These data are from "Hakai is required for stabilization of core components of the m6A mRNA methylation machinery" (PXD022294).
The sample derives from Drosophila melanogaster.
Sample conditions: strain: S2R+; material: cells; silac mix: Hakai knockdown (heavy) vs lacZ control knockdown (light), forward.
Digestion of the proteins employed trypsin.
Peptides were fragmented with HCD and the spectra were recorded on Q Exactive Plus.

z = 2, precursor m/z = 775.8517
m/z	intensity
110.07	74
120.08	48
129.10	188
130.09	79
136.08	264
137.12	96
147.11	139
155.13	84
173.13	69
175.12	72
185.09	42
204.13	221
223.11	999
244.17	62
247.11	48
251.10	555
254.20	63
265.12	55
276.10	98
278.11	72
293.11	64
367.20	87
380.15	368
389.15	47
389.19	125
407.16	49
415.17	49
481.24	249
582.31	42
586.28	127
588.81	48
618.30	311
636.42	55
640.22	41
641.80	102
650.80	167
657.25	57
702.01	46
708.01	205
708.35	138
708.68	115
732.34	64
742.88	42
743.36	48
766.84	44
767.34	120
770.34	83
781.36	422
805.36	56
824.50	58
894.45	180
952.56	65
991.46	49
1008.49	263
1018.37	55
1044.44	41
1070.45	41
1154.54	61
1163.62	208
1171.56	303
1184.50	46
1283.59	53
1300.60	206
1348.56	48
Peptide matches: {"SYEYNIYHNYGK": 0.99}
Mods: none | Matched intensity: 74% | Species: Drosophila melanogaster
Explained peaks: 110.07 immonium H | 129.10 y1-H2O+ | 130.09 y1-NH3+ | 136.08 immonium Y | 147.11 y1+ | 204.13 y2+ | 223.11 a2+ | 251.10 b2+ | 265.12 int(YE-CO) | 278.11 int(YN) | 293.11 int(YE) | 367.20 y3+ | 380.15 b3+ | 389.15 int(EYN-H2O) | 407.16 int(EYN) | 415.17 int(YHN) | 481.24 y4+ | 586.28 y9++ | 618.30 y5+ | 640.22 b5-NH3+ | 641.80 y10-H2O++ | 650.80 y10++ | 657.25 b5+ | 732.34 y11++ | 767.34 precursor-NH3++ | 770.34 b6+ | 781.36 y6+ | 894.45 y7+ | 991.46 y8-NH3+ | 1008.49 y8+ | 1070.45 b8+ | 1154.54 y9-NH3+ | 1171.56 y9+ | 1184.50 b9+ | 1300.60 y10+